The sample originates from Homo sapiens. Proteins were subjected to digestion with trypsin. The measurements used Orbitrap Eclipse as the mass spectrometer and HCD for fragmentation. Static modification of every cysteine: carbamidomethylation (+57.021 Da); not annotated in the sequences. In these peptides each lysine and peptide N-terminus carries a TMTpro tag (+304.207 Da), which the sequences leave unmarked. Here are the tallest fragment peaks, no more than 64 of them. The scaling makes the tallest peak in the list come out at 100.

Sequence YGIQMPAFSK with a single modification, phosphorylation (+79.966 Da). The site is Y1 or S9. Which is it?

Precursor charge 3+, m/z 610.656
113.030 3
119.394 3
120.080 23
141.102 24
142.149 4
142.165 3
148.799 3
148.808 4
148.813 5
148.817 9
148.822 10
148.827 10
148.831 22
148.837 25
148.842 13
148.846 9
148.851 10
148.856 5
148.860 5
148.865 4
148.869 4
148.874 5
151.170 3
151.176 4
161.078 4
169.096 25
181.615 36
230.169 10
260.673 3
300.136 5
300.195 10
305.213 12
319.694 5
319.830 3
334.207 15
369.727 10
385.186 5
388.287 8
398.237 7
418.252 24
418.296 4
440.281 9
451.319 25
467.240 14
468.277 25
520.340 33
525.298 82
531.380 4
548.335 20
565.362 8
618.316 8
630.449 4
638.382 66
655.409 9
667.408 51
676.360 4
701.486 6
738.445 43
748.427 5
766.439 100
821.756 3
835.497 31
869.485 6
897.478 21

The signal assigned to b(2) at 525.298, b(3) at 638.382 and b(4) at 766.439 is compatible with S9 and not with Y1. Position of the modification: S9. Written out: YGIQMPAFS(ph)K.

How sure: firm
Peak assignments:
451.319: y(1) +K
618.316: y(2) +S(ph)
467.240: y(5)(2+) +PAF
468.277: b(1) +Y
525.298: b(2) +G
638.382: b(3) +I
766.439: b(4) +Q
897.478: b(5) +M
520.340: y(2)-98
260.673: y(2)-98(2+)
667.408: y(3)-98
334.207: y(3)-98(2+)
738.445: y(4)-98
369.727: y(4)-98(2+)
835.497: y(5)-98
418.252: y(5)-98(2+)
748.427: b(4)-18
440.281: a(1)
869.485: a(5)
141.102: internal-PA-28
169.096: internal-PA
300.136: internal-MPA
120.080: Imm-F
305.213: cleaved tag